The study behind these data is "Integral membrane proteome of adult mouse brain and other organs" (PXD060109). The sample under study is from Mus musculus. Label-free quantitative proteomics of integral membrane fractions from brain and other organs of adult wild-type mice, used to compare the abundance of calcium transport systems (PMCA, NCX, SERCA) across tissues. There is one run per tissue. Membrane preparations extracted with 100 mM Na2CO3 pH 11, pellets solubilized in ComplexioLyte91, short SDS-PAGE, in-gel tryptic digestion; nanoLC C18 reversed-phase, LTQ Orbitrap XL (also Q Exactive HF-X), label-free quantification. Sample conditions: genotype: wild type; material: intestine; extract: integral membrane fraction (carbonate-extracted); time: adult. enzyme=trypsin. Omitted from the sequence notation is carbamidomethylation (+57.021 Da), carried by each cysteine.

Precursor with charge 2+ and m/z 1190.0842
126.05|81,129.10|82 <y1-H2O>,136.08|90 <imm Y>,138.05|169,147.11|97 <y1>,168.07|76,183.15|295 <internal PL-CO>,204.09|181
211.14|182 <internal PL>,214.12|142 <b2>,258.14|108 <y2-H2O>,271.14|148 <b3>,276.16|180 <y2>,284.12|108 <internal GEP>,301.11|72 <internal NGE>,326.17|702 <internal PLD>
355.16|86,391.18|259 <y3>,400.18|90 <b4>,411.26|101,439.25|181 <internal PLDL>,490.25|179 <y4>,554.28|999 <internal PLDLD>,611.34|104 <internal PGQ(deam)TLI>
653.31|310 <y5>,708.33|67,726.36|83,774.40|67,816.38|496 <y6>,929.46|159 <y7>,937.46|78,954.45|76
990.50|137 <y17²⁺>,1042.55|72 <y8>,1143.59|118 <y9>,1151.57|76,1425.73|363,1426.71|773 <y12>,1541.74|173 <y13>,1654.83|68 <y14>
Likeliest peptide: VNGEPLDLDPGQ(deam)TLIYYVDEK
Probability: 85%
Monoisotopic mass: 2378.1529 Da | Intensity explained: 81% | Order not shown by the fragments: V1-N2, P5-D7, P10-Q12